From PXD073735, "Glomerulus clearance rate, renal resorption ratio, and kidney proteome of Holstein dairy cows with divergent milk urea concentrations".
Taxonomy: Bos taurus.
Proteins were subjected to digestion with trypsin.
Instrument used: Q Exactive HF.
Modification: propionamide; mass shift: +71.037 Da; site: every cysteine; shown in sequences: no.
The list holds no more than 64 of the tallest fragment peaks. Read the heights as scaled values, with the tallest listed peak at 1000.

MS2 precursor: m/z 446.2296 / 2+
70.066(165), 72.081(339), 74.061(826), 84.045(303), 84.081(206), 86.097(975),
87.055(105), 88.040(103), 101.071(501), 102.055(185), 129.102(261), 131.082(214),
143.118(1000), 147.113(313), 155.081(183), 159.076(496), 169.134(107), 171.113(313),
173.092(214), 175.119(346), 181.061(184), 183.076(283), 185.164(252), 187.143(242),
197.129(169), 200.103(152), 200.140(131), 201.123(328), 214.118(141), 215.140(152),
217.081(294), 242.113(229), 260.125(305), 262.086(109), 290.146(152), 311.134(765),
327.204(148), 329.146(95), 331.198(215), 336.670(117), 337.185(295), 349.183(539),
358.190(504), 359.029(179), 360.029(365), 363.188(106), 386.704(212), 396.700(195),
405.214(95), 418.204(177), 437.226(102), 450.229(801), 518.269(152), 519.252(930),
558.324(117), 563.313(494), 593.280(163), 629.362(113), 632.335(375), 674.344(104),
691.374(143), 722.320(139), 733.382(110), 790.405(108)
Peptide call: EAQLTSSR (confident)
Chemical formula: C35H62N12O15 | Cleavages seen: 5 of 7 | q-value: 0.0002 | Source protein: DNA repair protein RAD50 (RAD50, G3X6W2) | Protein positions: 231-238 | Species: Bos taurus | Residues whose order the peaks leave open: E1-A2
Matched peaks:
70.066(165) "?", 72.081(339) "?", 74.061(826) "imm T", 84.045(303) "imm E-H2O", 84.081(206) "?", 86.097(975) "imm L/I",
87.055(105) "?", 88.040(103) "?", 101.071(501) "imm Q", 102.055(185) "a1", 129.102(261) "?", 131.082(214) "?",
143.118(1000) "?", 147.113(313) "?", 155.081(183) "?", 159.076(496) "?", 169.134(107) "?", 171.113(313) "?",
173.092(214) "a2", 175.119(346) "y1", 181.061(184) "?", 183.076(283) "b2-H2O", 185.164(252) "?", 187.143(242) "?",
197.129(169) "?", 200.103(152) "?", 200.140(131) "?", 201.123(328) "?", 214.118(141) "?", 215.140(152) "?",
217.081(294) "?", 242.113(229) "?", 260.125(305) "?", 262.086(109) "?", 290.146(152) "?", 311.134(765) "b3-H2O",
327.204(148) "?", 329.146(95) "b3", 331.198(215) "?", 336.670(117) "?", 337.185(295) "y6-H2O++", 349.183(539) "y3",
358.190(504) "?", 359.029(179) "?", 360.029(365) "?", 363.188(106) "?", 386.704(212) "?", 396.700(195) "?",
405.214(95) "?", 418.204(177) "?", 437.226(102) "parent-H2O++", 450.229(801) "y4", 518.269(152) "?", 519.252(930) "?",
558.324(117) "?", 563.313(494) "y5", 593.280(163) "?", 629.362(113) "?", 632.335(375) "?", 674.344(104) "y6-NH3",
691.374(143) "y6", 722.320(139) "?", 733.382(110) "?", 790.405(108) "?"